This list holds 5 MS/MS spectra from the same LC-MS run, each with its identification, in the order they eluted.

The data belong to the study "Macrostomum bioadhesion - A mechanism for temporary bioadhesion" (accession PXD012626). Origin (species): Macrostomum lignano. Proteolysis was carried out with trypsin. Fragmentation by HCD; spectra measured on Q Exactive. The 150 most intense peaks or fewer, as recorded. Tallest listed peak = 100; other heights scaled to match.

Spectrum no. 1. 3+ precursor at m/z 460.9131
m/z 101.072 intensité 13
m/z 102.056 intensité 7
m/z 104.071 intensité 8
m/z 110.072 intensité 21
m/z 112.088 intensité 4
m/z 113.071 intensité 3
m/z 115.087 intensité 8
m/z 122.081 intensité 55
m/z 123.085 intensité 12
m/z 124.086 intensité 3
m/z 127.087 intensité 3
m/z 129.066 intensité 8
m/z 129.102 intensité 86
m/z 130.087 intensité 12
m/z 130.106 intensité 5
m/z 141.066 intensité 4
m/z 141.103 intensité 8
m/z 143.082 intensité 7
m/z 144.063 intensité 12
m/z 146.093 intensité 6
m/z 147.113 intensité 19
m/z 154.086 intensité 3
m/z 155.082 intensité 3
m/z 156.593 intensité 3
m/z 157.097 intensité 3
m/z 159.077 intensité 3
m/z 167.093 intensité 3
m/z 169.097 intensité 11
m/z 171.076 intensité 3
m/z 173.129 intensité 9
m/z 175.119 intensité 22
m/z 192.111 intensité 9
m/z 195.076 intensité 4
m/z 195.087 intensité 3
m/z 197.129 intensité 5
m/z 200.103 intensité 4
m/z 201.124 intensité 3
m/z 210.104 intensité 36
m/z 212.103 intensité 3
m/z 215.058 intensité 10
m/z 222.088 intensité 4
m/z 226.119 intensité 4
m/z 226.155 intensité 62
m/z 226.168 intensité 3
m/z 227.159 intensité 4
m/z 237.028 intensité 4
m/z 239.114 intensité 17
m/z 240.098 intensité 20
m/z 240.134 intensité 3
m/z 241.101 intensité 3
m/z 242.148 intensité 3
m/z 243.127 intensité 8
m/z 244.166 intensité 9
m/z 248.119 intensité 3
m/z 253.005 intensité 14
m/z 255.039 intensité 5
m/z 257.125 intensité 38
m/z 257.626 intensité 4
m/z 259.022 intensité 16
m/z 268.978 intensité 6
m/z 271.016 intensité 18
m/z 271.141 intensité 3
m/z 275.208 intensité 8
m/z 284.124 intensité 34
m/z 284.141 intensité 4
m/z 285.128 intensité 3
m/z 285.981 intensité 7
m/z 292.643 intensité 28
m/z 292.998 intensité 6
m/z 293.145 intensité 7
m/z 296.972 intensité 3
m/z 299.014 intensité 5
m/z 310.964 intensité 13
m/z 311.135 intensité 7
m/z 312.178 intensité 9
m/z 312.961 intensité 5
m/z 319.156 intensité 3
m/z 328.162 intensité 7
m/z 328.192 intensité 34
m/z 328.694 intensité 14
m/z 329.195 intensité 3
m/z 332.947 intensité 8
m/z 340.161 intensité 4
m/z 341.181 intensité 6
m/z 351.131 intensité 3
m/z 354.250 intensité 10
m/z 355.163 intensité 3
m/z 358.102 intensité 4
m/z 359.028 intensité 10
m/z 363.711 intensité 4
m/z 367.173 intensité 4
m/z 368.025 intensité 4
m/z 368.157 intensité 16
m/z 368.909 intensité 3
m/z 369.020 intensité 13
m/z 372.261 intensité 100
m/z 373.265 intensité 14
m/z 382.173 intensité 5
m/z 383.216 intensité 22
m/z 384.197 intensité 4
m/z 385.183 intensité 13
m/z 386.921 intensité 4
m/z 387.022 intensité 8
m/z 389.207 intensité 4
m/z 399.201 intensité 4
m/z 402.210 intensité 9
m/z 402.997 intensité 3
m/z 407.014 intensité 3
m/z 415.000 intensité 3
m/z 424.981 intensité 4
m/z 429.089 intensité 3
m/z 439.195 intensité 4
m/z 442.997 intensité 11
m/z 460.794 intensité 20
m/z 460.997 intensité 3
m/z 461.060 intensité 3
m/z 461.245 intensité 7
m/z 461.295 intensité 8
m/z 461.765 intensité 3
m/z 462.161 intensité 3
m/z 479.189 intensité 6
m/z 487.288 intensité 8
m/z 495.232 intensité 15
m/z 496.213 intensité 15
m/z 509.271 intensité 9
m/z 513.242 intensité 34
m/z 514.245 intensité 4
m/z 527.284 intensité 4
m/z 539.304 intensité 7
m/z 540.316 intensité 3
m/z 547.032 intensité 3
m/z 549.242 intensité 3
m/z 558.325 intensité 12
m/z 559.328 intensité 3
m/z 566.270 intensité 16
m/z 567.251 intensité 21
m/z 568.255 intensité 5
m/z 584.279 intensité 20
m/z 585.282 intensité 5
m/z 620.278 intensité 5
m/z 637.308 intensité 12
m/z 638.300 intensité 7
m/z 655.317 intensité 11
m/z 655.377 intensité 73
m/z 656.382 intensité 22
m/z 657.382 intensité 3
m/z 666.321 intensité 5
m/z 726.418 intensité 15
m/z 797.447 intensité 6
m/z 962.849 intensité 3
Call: QQQQAAAPADPKK, very high
Mods: none; Neutral mass: 1379.717 Da
Annotated peaks:
mz,ion
101.072,a1
115.087,int. AA-CO
129.102,y1-H2O
130.087,y1-NH3
130.106,y1-H2O M+1
141.103,int. AP-CO
143.082,int. AA
147.113,y1
169.097,int. AP
200.103,int. QA
226.155,int. PK
227.159,int. PK M+1
239.114,b2-H2O
240.098,b2-NH3
240.134,int. AAP
241.101,b2-NH3 M+1
257.125,b2
271.141,int. QAA
275.208,y2
284.124,int. PAD
285.128,int. PAD M+1
328.162,int. QQA
328.192,y6^2
328.694,y6^2 M+1
329.195,y6^2 M+2
341.181,int. DPK
354.250,y3-H2O
355.163,int. APAD
363.711,y7^2
367.173,b3-H2O
368.157,b3-NH3
372.261,y3
373.265,y3 M+1
385.183,b3
399.201,int. QQAA
487.288,y4
495.232,b4-H2O
496.213,b4-NH3
509.271,int. PADPK
513.242,b4
514.245,b4 M+1
540.316,y5-H2O
558.325,y5
559.328,y5 M+1
566.270,b5-H2O
567.251,b5-NH3
568.255,b5-NH3 M+1
584.279,b5
585.282,b5 M+1
637.308,b6-H2O
655.317,b6
655.377,y6
656.382,y6 M+1
657.382,y6 M+2
726.418,y7
797.447,y8

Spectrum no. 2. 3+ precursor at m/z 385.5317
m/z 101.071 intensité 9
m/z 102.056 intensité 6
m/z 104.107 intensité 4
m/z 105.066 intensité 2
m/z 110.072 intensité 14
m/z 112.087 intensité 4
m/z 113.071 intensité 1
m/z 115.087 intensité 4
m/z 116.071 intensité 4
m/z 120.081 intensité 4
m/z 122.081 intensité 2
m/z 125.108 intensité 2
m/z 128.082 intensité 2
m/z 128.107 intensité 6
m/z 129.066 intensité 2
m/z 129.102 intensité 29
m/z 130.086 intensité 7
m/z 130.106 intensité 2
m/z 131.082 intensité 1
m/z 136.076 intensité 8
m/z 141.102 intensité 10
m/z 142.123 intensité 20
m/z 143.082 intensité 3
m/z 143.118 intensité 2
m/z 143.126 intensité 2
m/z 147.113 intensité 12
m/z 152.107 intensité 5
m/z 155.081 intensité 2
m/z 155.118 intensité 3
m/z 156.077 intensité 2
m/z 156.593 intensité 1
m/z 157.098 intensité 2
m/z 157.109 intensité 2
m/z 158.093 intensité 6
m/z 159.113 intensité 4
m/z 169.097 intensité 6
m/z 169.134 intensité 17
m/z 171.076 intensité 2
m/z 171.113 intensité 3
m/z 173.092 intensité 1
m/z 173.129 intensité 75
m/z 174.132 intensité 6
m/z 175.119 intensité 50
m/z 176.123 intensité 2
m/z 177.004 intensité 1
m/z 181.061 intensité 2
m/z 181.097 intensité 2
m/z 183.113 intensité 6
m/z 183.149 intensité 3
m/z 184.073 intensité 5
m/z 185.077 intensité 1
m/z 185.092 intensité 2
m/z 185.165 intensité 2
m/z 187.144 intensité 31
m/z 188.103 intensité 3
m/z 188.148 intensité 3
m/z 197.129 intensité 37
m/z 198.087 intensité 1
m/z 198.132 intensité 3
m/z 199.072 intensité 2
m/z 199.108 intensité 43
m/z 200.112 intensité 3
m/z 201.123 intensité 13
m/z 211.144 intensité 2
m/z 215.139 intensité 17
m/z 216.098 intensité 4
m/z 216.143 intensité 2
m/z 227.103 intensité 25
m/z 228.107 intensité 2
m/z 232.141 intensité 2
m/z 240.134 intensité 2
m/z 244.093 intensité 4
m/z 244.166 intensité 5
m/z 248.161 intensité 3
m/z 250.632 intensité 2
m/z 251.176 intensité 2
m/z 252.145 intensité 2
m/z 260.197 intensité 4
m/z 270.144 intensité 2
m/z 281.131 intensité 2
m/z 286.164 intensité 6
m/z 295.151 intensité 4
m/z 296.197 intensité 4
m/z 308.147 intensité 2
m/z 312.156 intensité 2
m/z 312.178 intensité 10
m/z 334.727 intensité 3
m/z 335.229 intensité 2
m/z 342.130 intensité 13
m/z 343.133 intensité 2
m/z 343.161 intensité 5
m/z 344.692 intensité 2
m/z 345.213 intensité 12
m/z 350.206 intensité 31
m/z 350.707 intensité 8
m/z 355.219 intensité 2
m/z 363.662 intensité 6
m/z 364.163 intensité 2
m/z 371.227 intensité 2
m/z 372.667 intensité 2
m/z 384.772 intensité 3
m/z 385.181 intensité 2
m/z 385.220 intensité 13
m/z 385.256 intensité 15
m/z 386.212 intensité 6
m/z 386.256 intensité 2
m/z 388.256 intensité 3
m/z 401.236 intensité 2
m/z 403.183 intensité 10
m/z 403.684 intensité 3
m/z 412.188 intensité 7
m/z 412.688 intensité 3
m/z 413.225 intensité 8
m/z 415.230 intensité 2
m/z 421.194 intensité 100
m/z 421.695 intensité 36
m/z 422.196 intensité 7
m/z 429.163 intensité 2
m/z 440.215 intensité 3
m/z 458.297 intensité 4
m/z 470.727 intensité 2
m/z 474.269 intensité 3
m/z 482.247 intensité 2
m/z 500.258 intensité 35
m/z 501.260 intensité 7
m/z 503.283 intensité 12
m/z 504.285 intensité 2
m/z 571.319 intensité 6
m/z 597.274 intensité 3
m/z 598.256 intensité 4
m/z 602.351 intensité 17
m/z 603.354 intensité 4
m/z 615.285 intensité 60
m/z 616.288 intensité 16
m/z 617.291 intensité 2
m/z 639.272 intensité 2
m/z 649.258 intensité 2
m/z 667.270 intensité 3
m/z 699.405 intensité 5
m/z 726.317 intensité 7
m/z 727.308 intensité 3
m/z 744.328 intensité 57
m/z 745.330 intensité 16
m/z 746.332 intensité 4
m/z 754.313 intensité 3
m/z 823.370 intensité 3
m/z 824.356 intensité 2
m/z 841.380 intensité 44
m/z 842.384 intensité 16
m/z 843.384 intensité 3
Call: ITVPEDSTHR, very high
Mods: none; Neutral mass: 1153.573 Da
Annotated peaks:
mz,ion
102.056,immonium E
110.072,immonium H
112.087,immonium R-NH3
156.593,y2^2
157.109,y1-H2O
158.093,y1-NH3
173.129,int. TV-CO
174.132,int. TV-CO M+1
175.119,y1
176.123,y1 M+1
183.113,int. TV-H2O
187.144,a2
188.148,a2 M+1
197.129,b2-H2O
198.132,b2-H2O M+1
199.108,int. PE-CO
200.112,int. PE-CO M+1
201.123,int. TV
215.139,b2
216.143,b2 M+1
227.103,int. PE
228.107,int. PE M+1
250.632,y4^2
281.131,y7^3
295.151,y2-NH3
296.197,b3-H2O
308.147,y5^2
312.178,y2
342.130,int. PED
343.133,int. PED M+1
363.662,y6-H2O^2
364.163,y6-H2O^2 M+1
372.667,y6^2
412.188,y7-H2O^2
412.688,y7-H2O^2 M+1
413.225,y3
421.194,y7^2
421.695,y7^2 M+1
422.196,y7^2 M+2
429.163,int. PEDS
470.727,y8^2
482.247,y4-H2O
500.258,y4
501.260,y4 M+1
597.274,y5-H2O
598.256,y5-NH3
615.285,y5
616.288,y5 M+1
617.291,y5 M+2
667.270,int. PEDSTH
726.317,y6-H2O
744.328,y6
745.330,y6 M+1
746.332,y6 M+2
823.370,y7-H2O
824.356,y7-NH3
841.380,y7
842.384,y7 M+1
843.384,y7 M+2

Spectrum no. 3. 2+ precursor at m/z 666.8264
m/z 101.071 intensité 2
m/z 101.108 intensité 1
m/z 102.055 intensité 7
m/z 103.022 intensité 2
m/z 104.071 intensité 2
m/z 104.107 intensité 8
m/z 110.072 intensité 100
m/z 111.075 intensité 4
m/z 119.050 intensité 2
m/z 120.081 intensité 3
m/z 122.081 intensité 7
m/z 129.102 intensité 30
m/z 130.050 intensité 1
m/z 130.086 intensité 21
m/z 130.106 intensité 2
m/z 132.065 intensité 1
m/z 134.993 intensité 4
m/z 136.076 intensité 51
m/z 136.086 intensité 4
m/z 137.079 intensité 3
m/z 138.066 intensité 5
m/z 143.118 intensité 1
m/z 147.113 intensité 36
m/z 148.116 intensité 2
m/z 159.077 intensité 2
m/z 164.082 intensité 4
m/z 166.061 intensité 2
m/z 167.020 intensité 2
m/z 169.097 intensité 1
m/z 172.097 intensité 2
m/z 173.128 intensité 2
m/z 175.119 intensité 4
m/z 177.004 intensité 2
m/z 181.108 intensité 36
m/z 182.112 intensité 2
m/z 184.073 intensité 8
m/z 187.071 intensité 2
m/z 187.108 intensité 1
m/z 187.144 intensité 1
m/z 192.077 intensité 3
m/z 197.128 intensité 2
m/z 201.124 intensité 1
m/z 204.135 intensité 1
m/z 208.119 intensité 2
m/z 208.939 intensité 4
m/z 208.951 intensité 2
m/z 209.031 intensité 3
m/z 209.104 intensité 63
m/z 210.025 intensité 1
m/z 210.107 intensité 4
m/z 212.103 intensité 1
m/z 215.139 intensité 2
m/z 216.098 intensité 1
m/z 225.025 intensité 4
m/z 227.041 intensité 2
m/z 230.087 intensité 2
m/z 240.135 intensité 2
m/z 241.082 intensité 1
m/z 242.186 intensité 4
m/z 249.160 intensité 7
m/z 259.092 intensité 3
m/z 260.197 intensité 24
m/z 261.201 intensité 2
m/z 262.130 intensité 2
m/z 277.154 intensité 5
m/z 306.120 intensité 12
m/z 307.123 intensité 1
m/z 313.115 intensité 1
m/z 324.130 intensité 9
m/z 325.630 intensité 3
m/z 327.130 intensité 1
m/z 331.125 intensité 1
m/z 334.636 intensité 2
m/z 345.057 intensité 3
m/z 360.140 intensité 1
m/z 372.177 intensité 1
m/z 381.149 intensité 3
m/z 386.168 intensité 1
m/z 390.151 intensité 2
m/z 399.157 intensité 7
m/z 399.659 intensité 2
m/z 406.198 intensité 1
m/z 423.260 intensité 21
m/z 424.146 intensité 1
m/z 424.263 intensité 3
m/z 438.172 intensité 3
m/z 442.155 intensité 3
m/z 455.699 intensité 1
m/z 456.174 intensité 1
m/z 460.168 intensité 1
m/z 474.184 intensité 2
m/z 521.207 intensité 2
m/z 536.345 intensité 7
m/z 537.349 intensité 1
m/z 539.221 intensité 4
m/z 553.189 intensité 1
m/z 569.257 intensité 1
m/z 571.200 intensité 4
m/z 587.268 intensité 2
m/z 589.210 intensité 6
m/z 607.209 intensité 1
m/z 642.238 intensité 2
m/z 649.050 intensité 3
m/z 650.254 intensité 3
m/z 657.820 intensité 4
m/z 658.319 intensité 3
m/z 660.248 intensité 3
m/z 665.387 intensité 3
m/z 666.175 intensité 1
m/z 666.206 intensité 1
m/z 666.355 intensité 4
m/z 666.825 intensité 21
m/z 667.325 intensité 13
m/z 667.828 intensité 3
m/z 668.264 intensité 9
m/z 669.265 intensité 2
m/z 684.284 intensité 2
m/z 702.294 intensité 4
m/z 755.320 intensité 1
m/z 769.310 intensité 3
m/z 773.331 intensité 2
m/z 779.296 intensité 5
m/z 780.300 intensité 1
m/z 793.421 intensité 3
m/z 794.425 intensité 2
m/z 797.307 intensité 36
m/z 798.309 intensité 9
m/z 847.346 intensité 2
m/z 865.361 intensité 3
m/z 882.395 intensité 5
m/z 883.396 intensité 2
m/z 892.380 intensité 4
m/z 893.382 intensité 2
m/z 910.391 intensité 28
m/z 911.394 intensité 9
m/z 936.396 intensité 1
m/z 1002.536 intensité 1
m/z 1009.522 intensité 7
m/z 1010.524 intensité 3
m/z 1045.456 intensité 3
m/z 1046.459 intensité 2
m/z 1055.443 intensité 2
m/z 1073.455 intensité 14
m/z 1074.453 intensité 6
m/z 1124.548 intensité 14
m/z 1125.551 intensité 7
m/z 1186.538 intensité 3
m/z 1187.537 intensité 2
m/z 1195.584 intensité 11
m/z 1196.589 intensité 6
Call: HADGGTEEIYLK, very high
Mods: none; Neutral mass: 1331.638 Da
Annotated peaks:
mz,ion
101.108,immonium K
102.055,immonium E
110.072,immonium H
111.075,immonium H M+1
129.102,y1-H2O
130.086,y1-NH3
130.106,y1-H2O M+1
136.076,immonium Y
137.079,immonium Y M+1
147.113,y1
148.116,y1 M+1
159.077,int. GT
181.108,a2
182.112,a2 M+1
187.071,int. AD
209.104,b2
210.107,b2 M+1
216.098,int. GGT
241.082,int. EE-H2O
242.186,y2-H2O
249.160,int. IY-CO
259.092,int. EE
260.197,y2
261.201,y2 M+1
277.154,int. IY
306.120,b3-H2O
307.123,b3-H2O M+1
324.130,b3
325.630,b7-H2O^2
331.125,int. DGGT
334.636,b7^2
360.140,int. TEE
372.177,int. EEI
381.149,b4
390.151,b8-H2O^2
399.157,b8^2
399.659,b8^2 M+1
406.198,int. EIY
423.260,y3
424.263,y3 M+1
438.172,b5
455.699,b9^2
521.207,b6-H2O
536.345,y4
537.349,y4 M+1
539.221,b6
650.254,b7-H2O
657.820,prec-H2O^2
658.319,prec-H2O^2 M+1
666.825,prec^2
667.325,prec^2 M+1
667.828,prec^2 M+2
769.310,a8
779.296,b8-H2O
780.300,b8-H2O M+1
797.307,b8
798.309,b8 M+1
882.395,a9
883.396,a9 M+1
892.380,b9-H2O
893.382,b9-H2O M+1
910.391,b9
911.394,b9 M+1
1009.522,y9
1010.524,y9 M+1
1045.456,a10
1046.459,a10 M+1
1055.443,b10-H2O
1073.455,b10
1074.453,b10 M+1
1124.548,y10
1125.551,y10 M+1
1186.538,b11
1187.537,b11 M+1
1195.584,y11
1196.589,y11 M+1

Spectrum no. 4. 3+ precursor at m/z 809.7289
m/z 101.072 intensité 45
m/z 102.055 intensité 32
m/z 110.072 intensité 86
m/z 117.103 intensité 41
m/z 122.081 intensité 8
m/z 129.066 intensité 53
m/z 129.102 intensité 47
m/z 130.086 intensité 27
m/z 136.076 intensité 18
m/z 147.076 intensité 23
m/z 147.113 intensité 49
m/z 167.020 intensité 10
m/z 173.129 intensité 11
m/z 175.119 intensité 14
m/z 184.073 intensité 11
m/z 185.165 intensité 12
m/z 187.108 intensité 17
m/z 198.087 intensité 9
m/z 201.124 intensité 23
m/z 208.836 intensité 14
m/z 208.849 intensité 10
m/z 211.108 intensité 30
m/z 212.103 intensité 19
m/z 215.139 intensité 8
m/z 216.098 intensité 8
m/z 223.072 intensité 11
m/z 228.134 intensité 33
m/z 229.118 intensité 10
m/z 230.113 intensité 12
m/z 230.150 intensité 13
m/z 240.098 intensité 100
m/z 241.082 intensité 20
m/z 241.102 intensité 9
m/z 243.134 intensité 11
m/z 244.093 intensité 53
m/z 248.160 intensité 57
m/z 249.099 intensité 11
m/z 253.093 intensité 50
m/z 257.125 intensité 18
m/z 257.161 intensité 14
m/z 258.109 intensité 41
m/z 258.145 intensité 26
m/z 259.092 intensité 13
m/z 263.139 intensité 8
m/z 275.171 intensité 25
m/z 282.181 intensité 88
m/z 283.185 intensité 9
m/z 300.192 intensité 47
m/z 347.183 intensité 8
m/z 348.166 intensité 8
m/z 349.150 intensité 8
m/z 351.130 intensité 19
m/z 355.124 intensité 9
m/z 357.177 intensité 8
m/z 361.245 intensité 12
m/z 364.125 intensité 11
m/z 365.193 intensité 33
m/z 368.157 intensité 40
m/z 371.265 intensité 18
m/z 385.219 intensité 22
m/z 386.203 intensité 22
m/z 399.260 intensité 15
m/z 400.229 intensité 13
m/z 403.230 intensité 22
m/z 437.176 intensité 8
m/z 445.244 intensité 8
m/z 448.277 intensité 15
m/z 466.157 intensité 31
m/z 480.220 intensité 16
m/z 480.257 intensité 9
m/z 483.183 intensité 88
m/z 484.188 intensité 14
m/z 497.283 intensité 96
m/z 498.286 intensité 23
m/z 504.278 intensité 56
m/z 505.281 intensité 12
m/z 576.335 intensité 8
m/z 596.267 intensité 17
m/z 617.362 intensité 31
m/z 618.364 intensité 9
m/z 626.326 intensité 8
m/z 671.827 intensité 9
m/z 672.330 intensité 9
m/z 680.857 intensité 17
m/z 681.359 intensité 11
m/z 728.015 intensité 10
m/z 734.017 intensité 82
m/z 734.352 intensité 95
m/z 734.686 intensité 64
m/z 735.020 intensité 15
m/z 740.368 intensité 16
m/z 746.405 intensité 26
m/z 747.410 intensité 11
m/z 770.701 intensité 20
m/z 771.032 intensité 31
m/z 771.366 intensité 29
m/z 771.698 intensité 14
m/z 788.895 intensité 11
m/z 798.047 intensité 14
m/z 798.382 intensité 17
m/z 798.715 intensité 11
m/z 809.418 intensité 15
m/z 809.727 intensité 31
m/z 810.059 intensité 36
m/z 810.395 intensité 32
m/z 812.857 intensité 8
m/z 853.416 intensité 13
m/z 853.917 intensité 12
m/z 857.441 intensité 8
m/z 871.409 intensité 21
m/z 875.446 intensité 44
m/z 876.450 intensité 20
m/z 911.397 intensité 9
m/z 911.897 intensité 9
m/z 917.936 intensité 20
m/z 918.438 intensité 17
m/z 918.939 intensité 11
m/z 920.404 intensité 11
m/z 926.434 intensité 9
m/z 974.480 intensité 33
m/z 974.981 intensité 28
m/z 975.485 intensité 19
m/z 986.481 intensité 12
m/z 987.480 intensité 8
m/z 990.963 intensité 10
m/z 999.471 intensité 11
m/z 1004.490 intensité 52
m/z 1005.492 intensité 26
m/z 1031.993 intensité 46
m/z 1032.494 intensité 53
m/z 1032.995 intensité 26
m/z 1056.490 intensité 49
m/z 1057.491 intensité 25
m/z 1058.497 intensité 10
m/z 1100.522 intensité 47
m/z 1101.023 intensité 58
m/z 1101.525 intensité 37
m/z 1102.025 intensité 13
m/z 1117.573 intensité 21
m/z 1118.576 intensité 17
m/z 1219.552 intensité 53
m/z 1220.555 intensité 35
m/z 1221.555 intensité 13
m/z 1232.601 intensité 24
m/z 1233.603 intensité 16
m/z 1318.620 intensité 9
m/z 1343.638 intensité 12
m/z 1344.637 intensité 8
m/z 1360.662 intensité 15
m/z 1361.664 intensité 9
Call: VQHDLEESEERAEVAEQSLTK, very high
Mods: none; Neutral mass: 2426.165 Da
Annotated peaks:
mz,ion
101.072,immonium Q
102.055,immonium E
110.072,immonium H
129.102,y1-H2O
130.086,y1-NH3
147.113,y1
211.108,b2-NH3
228.134,b2
230.150,y2-H2O
248.160,y2
347.183,b3-H2O
348.166,b3-NH3
361.245,y3
365.193,b3
448.277,y4
480.220,b4
576.335,y5
680.857,y12^2
681.359,y12^2 M+1
734.017,y19^3
734.352,y19^3 M+1
734.686,y19^3 M+2
735.020,y19^3 M+3
788.895,y14^2
809.727,prec^3
810.059,prec^3 M+1
810.395,prec^3 M+2
853.416,y15^2
853.917,y15^2 M+1
917.936,y16^2
918.438,y16^2 M+1
918.939,y16^2 M+2
920.404,b8-H2O
974.480,y17^2
974.981,y17^2 M+1
975.485,y17^2 M+2
1031.993,y18^2
1032.494,y18^2 M+1
1032.995,y18^2 M+2
1100.522,y19^2
1101.023,y19^2 M+1
1101.525,y19^2 M+2
1102.025,y19^2 M+3
Likely interfering peptide: VSLVYGQMNEPPGAR [z=2] - y1 175.119, b2 187.108, b3 300.192, b4 399.260, y4 400.229, y5 497.283, y6 626.326, y7 740.368, y8 871.409, y9 999.471, y10 1056.490, y11 1219.552, y12 1318.620

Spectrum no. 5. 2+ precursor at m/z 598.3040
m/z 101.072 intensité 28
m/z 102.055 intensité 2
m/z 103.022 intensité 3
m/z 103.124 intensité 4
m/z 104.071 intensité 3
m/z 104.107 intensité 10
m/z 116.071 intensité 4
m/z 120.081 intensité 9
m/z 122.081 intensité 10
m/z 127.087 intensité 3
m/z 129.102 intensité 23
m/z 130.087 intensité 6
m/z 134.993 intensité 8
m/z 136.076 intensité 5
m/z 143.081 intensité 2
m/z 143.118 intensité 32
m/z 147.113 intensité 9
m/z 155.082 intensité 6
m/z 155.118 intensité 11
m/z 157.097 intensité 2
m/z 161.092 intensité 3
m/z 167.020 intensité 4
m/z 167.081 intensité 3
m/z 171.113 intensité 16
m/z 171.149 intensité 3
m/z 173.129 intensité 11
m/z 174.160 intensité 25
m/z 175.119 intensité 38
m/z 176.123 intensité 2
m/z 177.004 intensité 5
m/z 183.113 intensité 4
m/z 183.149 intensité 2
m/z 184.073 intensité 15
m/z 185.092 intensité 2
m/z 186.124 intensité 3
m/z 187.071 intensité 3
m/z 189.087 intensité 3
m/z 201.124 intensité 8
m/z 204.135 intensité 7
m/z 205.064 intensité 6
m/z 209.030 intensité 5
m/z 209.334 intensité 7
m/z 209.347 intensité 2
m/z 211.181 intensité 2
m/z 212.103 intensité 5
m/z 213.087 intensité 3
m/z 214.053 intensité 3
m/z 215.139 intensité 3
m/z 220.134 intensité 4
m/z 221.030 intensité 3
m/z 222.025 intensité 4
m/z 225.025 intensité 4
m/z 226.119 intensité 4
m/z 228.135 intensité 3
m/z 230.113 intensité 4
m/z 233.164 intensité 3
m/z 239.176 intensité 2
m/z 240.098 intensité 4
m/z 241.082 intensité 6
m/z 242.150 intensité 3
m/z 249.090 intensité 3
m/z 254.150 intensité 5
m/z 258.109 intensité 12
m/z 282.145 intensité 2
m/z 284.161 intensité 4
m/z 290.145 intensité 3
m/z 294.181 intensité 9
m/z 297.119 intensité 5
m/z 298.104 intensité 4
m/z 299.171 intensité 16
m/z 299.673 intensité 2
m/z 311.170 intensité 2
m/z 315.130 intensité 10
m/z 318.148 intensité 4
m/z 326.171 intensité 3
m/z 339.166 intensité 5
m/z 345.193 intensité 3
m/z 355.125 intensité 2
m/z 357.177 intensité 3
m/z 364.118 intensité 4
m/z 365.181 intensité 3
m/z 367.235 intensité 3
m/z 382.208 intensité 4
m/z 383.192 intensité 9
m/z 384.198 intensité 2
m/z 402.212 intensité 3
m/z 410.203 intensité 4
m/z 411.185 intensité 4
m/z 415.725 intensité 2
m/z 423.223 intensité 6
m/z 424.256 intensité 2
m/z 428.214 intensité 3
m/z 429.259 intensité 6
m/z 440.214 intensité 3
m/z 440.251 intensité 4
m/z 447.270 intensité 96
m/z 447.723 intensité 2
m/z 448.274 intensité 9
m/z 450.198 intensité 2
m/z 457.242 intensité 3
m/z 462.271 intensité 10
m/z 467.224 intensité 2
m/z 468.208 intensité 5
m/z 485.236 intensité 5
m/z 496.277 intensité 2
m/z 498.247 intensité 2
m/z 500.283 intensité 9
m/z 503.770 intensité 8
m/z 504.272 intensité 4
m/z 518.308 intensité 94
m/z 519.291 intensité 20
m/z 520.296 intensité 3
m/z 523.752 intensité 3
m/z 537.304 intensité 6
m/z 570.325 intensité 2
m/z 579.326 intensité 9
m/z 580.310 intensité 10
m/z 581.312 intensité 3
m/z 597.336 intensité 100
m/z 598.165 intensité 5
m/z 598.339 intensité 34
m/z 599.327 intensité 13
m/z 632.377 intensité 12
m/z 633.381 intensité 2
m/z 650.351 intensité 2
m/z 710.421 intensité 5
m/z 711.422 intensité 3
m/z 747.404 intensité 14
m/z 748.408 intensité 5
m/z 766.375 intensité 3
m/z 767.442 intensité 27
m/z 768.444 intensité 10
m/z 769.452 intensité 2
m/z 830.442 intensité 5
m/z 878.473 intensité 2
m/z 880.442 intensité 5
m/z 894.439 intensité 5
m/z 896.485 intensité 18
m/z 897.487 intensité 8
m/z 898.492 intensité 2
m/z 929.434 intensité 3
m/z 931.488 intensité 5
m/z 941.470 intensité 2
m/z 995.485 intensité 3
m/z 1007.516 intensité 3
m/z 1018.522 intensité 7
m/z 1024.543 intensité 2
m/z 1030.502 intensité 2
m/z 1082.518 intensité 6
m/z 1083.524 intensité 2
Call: ISTM[+15.9949]DLGPAFK, high
Mods: oxidation on M4; Neutral mass: 1194.593 Da
Annotated peaks:
mz,ion
120.081,immonium F
129.102,y1-H2O
130.087,y1-NH3
147.113,y1
173.129,a2
183.113,b2-H2O
201.124,b2
284.161,b3-H2O
294.181,y2
415.725,y8-CH4SO^2
447.723,y8^2
462.271,y4
498.247,y9^2
519.291,y5
520.296,y5 M+1
632.377,y6
633.381,y6 M+1
747.404,y7
748.408,y7 M+1
830.442,y8-CH4SO
894.439,y8
931.488,y9-CH4SO
995.485,y9
1018.522,y10-CH4SO
1082.518,y10
1083.524,y10 M+1
Likely interfering peptide: GLQEGIPPLDR [z=2] - b2 171.113, y1 175.119, y2 290.145, b3 299.171, b4 428.214, b5 485.236, y4 500.283, y5 597.336, y6 710.421, y7 767.442, y8 896.485, y9 1024.543